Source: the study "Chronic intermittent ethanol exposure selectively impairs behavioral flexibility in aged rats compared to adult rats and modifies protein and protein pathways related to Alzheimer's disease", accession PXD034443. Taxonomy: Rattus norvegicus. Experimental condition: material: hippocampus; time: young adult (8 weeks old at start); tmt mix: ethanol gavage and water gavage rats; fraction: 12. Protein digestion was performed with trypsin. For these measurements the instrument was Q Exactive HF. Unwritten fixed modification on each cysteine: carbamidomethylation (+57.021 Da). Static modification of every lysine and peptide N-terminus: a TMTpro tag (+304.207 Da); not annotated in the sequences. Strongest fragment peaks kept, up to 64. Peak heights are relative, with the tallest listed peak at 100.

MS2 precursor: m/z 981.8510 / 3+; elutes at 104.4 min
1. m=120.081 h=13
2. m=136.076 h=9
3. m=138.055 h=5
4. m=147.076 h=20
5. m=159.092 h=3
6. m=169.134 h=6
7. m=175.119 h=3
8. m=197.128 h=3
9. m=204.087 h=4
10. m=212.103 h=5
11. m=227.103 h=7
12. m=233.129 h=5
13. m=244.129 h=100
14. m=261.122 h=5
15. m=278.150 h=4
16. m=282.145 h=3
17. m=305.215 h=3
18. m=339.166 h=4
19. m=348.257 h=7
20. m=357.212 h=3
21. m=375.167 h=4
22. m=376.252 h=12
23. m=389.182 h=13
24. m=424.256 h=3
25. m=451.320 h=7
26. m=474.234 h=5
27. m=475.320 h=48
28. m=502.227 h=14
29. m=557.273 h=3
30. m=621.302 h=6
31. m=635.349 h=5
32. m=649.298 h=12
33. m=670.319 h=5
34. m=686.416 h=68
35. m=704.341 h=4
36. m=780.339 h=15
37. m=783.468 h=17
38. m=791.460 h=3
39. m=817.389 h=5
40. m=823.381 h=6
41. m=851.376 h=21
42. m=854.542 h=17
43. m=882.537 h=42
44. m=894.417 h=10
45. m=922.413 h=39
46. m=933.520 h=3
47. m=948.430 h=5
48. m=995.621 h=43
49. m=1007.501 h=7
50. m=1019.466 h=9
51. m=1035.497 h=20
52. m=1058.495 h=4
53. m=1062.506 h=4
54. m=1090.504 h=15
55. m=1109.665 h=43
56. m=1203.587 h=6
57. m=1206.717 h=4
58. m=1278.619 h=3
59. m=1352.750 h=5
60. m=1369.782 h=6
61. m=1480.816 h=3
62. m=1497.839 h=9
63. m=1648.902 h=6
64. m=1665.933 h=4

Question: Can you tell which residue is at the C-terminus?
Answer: Glutamine, i.e. Q.

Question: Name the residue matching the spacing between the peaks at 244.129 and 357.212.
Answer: The residue matching the gap of 113.083 is leucine or isoleucine (L/I), residue mass 113.084.

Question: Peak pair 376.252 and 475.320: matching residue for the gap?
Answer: Subtraction gives 99.068, which matches the residue mass of valine (V) (99.068).

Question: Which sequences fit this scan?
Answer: AVPNPVINPYQPAPPSGYFMAAIPQ
ID confidence: 99%

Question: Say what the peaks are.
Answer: y1 = 147.076, y2 = 244.129, y3 = 357.212, y12 = 1278.619, b1 = 376.252, b2 = 475.320, b4 = 686.416, b5 = 783.468, b6 = 882.537, b7 = 995.621, b8 = 1109.665, b9 = 1206.717, b10 = 1369.782, b11 = 1497.839, b13 = 1665.933, y2-17 = 227.103, b10-17 = 1352.750, b11-17 = 1480.816, b13-17 = 1648.902, a1 = 348.257, a6 = 854.542, int(VP-28) = 169.134, int(VP) = 197.128, int(PN) = 212.103, int(PY-28) = 233.129, int(PY) = 261.122, int(PPS) = 282.145, int(PPSG) = 339.166, int(NPY) = 375.167, int(PYQ) = 389.182, int(NPVI) = 424.256, int(PPSGY) = 502.227, int(PYQPA) = 557.273, int(PNPVIN) = 635.349, int(PPSGYF) = 649.298, imm(F) = 120.081, imm(Y) = 136.076, whole tag = 305.215

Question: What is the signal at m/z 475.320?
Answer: The ion b2 accounts for m/z 475.320: the first 2 residues (AV), charge 1+.

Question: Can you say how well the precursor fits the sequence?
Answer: Taking 981.8515 as the calculated m/z, the error equals -0.5 ppm.